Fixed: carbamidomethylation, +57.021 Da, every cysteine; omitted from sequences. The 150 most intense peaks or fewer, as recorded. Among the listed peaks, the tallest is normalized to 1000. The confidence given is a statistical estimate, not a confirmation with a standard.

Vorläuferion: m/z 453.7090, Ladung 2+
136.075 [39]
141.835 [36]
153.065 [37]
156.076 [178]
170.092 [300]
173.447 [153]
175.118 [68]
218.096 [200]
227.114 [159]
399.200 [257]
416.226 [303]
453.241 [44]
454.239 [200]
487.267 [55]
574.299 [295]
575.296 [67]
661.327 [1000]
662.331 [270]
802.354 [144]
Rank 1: NMSSAPGSR
Assignment confidence: 0.99
Precursor mass error: +1.0 ppm; Share of listed intensity explained: 64%; Bonds covered: 5 of 8; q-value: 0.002; Protein's organism: Homo sapiens; Precursor neutral mass: 905.403 Da; Peptide ends: one end was not made by the enzyme; Residues the ladder does not order: N1-M2, P6-S8
Explained peaks:
ion	m/z
y1	175.118
y4	416.226
y5	487.267
y6	574.299
y7	661.327
y4-NH3	399.200
a2	218.096
y7 M+1	662.331

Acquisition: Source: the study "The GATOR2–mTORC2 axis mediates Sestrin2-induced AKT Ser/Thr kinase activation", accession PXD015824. The sample was taken from Homo sapiens. Recorded for this sample: strain: HepG2; material: cell lysate; extract: anti-Flag pull-down; time: 24 h after adenovirus. Peptides were produced with trypsin as the protease. Acquisition details: instrument Orbitrap Fusion, fragmentation HCD.